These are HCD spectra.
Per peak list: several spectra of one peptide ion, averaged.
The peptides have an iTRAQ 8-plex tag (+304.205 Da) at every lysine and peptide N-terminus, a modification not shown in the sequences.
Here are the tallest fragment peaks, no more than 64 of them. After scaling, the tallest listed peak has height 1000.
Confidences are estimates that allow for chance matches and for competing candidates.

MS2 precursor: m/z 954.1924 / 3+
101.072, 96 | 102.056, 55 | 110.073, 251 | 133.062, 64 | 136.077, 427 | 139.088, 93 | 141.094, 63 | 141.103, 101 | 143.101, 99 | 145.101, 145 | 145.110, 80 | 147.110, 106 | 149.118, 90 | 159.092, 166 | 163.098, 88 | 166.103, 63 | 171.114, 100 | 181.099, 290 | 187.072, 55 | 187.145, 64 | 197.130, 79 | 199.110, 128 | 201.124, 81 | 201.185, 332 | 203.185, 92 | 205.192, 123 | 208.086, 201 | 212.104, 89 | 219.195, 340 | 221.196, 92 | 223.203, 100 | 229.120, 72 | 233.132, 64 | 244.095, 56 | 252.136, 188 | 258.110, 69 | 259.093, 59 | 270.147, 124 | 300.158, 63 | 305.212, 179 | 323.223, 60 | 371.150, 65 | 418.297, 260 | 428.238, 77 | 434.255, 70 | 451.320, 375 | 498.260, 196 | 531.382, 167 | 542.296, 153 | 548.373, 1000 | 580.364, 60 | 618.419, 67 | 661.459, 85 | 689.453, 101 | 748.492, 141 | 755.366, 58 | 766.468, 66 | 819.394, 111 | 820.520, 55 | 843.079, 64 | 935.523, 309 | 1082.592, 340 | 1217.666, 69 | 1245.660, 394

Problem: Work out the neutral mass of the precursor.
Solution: Taking the proton mass 1.00728 off the m/z and then multiplying by 3 gives 2859.555 Da.

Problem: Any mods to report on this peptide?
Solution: Modifications to report: none.

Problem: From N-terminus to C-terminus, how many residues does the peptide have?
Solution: The peptide is 21 residues long.

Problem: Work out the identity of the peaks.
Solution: Y immonium (136.077) | internal PTA-H2O (252.136) | internal DAA (258.110) | internal PTA (270.147) | internal ALD (300.158) | cleaved tag (305.212) | b(1) (418.297) | y(1) (451.320) | internal PTALD (498.260) | b(2) (531.382) | y(2) (548.373) | b(3) (618.419) | y(3) (661.459) | b(4) (689.453) | y(4) (748.492) | b(6) (935.523) | b(7) (1082.592) | a(8) (1217.666) | b(8) (1245.660)

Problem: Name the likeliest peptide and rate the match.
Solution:
1. LISAMDFYPTALDAADISIPK, probability 99%